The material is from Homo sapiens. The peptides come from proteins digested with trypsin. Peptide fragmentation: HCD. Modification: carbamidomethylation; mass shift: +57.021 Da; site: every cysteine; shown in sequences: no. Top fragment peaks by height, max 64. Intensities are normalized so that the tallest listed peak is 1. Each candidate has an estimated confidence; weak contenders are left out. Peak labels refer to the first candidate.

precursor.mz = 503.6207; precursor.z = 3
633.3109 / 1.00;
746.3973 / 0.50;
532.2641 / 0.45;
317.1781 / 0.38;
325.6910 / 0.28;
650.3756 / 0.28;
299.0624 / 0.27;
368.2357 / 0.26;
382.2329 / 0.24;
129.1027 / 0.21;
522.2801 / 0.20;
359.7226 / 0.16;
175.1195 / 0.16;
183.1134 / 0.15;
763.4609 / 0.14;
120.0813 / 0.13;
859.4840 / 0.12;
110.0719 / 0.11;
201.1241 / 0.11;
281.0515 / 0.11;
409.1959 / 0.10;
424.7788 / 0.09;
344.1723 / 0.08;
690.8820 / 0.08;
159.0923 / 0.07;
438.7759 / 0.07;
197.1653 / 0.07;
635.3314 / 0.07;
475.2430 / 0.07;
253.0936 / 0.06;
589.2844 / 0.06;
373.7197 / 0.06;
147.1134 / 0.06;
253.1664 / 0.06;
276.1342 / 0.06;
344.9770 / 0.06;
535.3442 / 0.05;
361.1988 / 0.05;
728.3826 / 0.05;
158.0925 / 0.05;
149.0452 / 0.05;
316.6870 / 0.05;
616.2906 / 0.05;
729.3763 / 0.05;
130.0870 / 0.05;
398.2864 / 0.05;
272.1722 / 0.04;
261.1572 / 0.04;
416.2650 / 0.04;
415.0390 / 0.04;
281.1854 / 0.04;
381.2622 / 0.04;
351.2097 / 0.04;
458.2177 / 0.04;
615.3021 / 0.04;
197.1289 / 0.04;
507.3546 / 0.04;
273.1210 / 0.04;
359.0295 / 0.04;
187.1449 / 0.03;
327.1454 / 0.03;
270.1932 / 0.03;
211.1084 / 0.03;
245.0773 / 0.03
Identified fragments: {"y5": 633.3109, "y6": 746.3973, "y4": 532.2641, "b5-NH3²⁺": 317.1781, "b5²⁺": 325.6910, "b5": 650.3756, "b6²⁺": 382.2329, "int IRHD": 522.2801, "y1": 175.1195, "b6": 763.4609, "y7": 859.4840, "immonium H": 110.0719, "int RHD": 409.1959, "y2-NH3": 344.1723, "y11²⁺": 690.8820, "immonium W": 159.0923, "b7²⁺": 438.7759, "y3": 475.2430, "int HD": 253.0936, "b6-NH3²⁺": 373.7197, "b4": 535.3442, "y2": 361.1988, "y6-H2O": 728.3826, "y1-NH3": 158.0925, "b5-H2O²⁺": 316.6870, "y5-NH3": 616.2906, "y6-NH3": 729.3763, "b3": 398.2864, "b3-NH3": 381.2622, "y3-NH3": 458.2177, "y5-H2O": 615.3021, "a4": 507.3546, "int TGN": 273.1210, "int IR": 270.1932}
Top hit: KIRHDILTGNWR (0.99)
Mods: none
Calculated monoisotopic mass: 1507.8372 Da
Mass error: +2.0 ppm
Cleavages seen: 10 of 11
Taxon: Homo sapiens
Precursor neutral mass: 1507.840 Da
Order taken from the database: I2-R3